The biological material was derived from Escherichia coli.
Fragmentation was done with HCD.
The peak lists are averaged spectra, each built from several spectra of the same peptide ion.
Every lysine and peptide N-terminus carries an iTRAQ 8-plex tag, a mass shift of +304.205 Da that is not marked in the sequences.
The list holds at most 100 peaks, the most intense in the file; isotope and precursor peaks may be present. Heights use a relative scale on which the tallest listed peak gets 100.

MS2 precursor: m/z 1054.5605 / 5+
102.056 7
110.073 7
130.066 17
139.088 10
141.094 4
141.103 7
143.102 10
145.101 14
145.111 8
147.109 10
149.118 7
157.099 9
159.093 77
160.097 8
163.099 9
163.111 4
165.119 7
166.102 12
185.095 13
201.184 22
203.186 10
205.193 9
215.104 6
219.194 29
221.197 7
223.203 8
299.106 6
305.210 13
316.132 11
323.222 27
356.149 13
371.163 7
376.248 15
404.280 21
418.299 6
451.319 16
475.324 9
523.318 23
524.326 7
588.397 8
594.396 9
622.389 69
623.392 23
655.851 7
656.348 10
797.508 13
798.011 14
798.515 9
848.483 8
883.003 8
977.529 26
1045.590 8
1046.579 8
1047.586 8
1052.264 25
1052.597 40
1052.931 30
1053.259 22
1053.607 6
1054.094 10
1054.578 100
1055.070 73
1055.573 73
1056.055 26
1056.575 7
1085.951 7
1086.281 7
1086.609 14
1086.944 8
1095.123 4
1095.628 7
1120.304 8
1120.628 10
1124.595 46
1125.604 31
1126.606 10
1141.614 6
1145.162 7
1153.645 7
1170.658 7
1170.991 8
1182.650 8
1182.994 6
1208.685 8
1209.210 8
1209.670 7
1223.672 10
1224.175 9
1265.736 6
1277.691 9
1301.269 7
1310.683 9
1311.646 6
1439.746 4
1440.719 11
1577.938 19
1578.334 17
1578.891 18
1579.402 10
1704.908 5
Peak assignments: 102.056 imm(E); 110.073 imm(H); 159.093 imm(W); 160.097 imm(W) M+1; 305.210 cleaved tag; 356.149 internal PEE; 371.163 internal PSGE; 376.248 b1; 451.319 y1; 523.318 b2; 524.326 b2 M+1; 594.396 a3; 622.389 b3; 623.392 b3 M+1; 797.508 y8 2+; 798.011 y8 2+ M+1; 798.515 y8 2+ M+2; 848.483 b5; 977.529 b6; 1052.264 y23 3+; 1052.597 y23 3+ M+1; 1052.931 y23 3+ M+2; 1053.259 y23 3+ M+3; 1054.578 prec 5+; 1085.951 y24 3+; 1086.281 y24 3+ M+1; 1086.609 y24 3+ M+2; 1086.944 y24 3+ M+3; 1095.123 y13 2+; 1095.628 y13 2+ M+1; 1124.595 b7; 1125.604 b7 M+1; 1126.606 b7 M+2; 1208.685 y15 2+; 1310.683 b8; 1439.746 b9
Leading candidate: AFVPEEFWEVDASTTTPSGEALALQVTHQNDKPFRPVNK (prob. 90%)
Mods: only the fixed ones
Molecular formula: C217[13C]21H367N60[15N]3O71
Share of listed intensity explained: 49%
Bond coverage: 14 of 38
Source protein: DNA topoisomerase 1 (topA, P06612)
Residues: 213-251
Order not fixed by the main ion series: P4-E5, V10-T15, P17-L24, Q25-V26, T27-D31, K32-N38